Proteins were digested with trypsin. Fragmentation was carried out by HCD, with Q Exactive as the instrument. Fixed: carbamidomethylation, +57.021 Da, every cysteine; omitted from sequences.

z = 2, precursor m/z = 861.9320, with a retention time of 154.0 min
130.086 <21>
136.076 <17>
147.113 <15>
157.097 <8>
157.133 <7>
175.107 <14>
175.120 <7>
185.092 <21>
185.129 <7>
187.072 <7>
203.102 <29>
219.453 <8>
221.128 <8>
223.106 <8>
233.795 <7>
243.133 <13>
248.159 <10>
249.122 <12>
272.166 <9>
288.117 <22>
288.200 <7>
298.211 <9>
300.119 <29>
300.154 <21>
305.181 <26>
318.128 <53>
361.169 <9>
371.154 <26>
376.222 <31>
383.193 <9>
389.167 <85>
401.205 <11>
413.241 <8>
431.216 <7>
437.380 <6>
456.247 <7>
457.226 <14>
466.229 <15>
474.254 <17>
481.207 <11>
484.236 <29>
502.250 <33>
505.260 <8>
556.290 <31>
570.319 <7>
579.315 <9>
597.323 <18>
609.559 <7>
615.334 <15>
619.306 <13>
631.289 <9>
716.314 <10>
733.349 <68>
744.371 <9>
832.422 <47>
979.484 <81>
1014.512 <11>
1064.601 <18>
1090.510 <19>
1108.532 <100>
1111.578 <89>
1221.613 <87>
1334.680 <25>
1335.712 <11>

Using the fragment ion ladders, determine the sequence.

The precursor ion (m/z 861.9320, charge 2+) has a neutral mass of 1721.849 Da.

y series, C-terminal residue first, counted from water plus a proton (19.018):
y1 147.113: +128.095 = K
y2 248.159: +101.046 = T
y3 305.181: +57.022 = G
y4 376.222: +71.041 = A
y5 505.260: +129.038 = E
y6 619.306: +114.046 = N
y7 733.349: +114.043 = N
y8 832.422: +99.073 = V
y9 979.484: +147.062 = F
y10 1108.532: +129.048 = E
y11 1221.613: +113.081 = L/I
y12 1334.680: +113.067 = L/I
Last y -> MH+ (whole peptide): 388.18 = a stretch of undetermined residues

The b series goes from the N-terminus, and its starting value is a proton (1.007):
b2 203.102: +202.095 = maybe A + M, or T + T; order not shown
b3 318.128: +115.026 = D
b4 389.167: +71.039 = A
b5 502.250: +113.083 = L/I
b6 615.334: +113.084 = L/I
b7 744.371: +129.037 = E

Putting the steps together: [gap 202.095]DALLEFVNNEAGTK. This is not a full sequence. L is written for L/I.

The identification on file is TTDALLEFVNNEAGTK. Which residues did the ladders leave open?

202.095 = TT (calculated 202.095)
Calculated mass 1721.847 Da; observed 1721.849 Da.

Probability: 0.99
Peak identities:
- y1, 147.113
- y2, 248.159
- y3, 305.181
- y4, 376.222
- y5, 505.260
- y6, 619.306
- y7, 733.349
- y8, 832.422
- y9, 979.484
- y10, 1108.532
- y11, 1221.613
- y12, 1334.680
- b2, 203.102
- b3, 318.128
- b4, 389.167
- b5, 502.250
- b6, 615.334
- b7, 744.371
- y1-NH3, 130.086
- y7-NH3, 716.314
- y10-H2O, 1090.510
- b2-H2O, 185.092
- b3-H2O, 300.119
- b4-H2O, 371.154
- b5-H2O, 484.236
- b6-H2O, 597.323
- a2, 175.107
- a4, 361.169
- a5, 474.254
- internal AL-CO, 157.133
- internal AL, 185.129
- internal DA, 187.072
- internal LE, 243.133
- internal TDA, 288.117
- internal ALL, 298.211
- internal DAL, 300.154
- internal TDAL, 401.205
- internal DALL, 413.241